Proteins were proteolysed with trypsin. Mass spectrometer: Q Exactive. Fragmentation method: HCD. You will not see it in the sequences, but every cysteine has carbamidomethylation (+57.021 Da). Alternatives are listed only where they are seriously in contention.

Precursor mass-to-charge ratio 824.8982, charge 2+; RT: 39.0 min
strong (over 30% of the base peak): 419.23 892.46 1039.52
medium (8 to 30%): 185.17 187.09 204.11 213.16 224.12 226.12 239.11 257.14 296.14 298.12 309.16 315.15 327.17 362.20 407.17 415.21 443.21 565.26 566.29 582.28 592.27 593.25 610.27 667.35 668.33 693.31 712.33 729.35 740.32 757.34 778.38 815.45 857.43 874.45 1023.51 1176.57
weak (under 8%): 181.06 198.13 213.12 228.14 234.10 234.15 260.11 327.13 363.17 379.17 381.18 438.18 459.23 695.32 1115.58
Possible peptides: {"WQGTHFPQTFGGGTK": 0.99}
Chemical formula: C76H105N21O21 | Calculated mass: 1647.7794 Da | Precursor error: +1.5 ppm | Explained intensity: 65% | Cleavages seen: 8 of 14 | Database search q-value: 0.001 | Cleavage: one end was not made by the enzyme
Fragment ions: y4 362.20; y5 419.23; y6 566.29; y7 667.35; y9 892.46; y10 1039.52; y11 1176.57; b2 315.15; b5 610.27; b6 757.34; y8-NH3 778.38; y9-H2O 874.45; b2-NH3 298.12; b5-H2O 592.27; b5-NH3 593.25; b6-NH3 740.32; a5 582.28; a6 729.35; internal PQ-CO 198.13; internal PQ 226.12; internal TH 239.11; internal GTH 296.14; internal PQT-H2O 309.16; internal PQT 327.17; internal TFGG 363.17; internal GTHF 443.21